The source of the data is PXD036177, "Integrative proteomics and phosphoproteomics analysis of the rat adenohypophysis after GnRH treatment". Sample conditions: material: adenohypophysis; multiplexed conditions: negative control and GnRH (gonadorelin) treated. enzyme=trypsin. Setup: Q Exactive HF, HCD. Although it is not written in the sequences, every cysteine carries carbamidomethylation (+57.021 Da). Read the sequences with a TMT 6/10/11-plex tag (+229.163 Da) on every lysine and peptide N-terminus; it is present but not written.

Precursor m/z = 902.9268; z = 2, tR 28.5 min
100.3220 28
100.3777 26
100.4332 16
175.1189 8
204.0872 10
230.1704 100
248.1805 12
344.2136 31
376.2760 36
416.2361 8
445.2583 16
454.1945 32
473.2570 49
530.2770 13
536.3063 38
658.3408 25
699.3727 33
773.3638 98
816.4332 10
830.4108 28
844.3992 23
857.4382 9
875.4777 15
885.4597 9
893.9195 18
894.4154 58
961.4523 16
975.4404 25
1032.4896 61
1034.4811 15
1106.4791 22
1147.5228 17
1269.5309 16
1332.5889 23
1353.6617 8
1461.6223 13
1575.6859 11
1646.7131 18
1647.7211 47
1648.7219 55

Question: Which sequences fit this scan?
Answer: NEGQDAMMYCK
P(correct): 99%

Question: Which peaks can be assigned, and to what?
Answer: 230.1704 (intact tag) | 773.3638 (b5) | 1032.4896 (y6) | 894.4154 (prec-17^2) | 473.2570 (b2) | 536.3063 (y2) | 376.2760 (y1) | 699.3727 (y3) | 344.2136 (b1) | 830.4108 (y4) | 658.3408 (b4) | 975.4404 (b7) | 1332.5889 (y9) | 844.3992 (b6) | 1106.4791 (b8) | 893.9195 (prec-18^2) | 1147.5228 (y7) | 961.4523 (y5) | 445.2583 (a2) | 530.2770 (b3)

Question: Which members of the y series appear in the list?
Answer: y1, y2, y3, y4, y5, y6, y7 and y9.

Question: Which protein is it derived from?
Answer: Neuroplastin (Nptn, P97546), residues 249 to 259.

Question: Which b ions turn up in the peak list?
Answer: b1, b2, b3, b4, b5, b6, b7 and b8.

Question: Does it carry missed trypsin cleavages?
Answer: No missed cleavages.